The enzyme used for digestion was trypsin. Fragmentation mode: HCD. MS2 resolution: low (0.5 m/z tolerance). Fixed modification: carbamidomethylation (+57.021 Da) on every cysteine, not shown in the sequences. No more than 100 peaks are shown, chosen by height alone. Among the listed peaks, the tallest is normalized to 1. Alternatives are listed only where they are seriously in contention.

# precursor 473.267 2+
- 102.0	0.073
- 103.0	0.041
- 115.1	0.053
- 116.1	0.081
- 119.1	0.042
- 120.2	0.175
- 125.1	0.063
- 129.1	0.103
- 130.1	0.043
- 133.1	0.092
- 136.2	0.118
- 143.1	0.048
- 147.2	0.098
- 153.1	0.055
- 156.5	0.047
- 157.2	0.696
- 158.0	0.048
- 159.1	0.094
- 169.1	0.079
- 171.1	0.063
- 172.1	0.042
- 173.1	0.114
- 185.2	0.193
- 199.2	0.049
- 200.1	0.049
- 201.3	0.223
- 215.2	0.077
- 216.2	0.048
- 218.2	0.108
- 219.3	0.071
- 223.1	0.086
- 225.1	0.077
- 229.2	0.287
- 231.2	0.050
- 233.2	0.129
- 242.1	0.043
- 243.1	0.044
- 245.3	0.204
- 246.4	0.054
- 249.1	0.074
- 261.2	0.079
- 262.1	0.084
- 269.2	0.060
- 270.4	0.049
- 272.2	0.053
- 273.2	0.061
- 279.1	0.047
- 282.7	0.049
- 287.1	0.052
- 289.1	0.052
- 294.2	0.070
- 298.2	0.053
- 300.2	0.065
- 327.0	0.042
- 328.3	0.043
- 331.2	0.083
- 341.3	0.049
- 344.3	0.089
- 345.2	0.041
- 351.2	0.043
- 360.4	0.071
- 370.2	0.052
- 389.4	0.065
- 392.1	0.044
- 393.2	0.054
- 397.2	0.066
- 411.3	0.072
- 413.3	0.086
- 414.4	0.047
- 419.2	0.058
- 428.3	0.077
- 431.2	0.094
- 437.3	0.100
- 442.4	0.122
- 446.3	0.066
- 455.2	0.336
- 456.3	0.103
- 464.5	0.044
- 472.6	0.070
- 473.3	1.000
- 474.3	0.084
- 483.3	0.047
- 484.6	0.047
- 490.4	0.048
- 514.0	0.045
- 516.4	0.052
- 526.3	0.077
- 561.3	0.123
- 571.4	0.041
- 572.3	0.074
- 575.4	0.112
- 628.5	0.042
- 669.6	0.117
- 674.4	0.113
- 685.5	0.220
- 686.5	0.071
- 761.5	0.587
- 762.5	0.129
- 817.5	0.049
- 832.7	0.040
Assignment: ALSLDDIAK
Chance of being right: 99%
Could also be: none in contention
Molecular formula: C41H72N10O15
Matched intensity: 24%
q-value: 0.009
Source protein: S-layer-like array-related protein (DR_1115, Q9RVB4)
Position in protein: 144-152
Order not fixed by the main ion series: A1-L2
Explained peaks: 147.2 = y1, 218.2 = y2, 331.2 = y3, 446.3 = y4, 561.3 = y5, 674.4 = y6, 761.5 = y7, 185.2 = b2, 272.2 = b3, 129.1 = y1-H2O, 428.3 = y4-H2O, 157.2 = a2, 762.5 = y7 isotope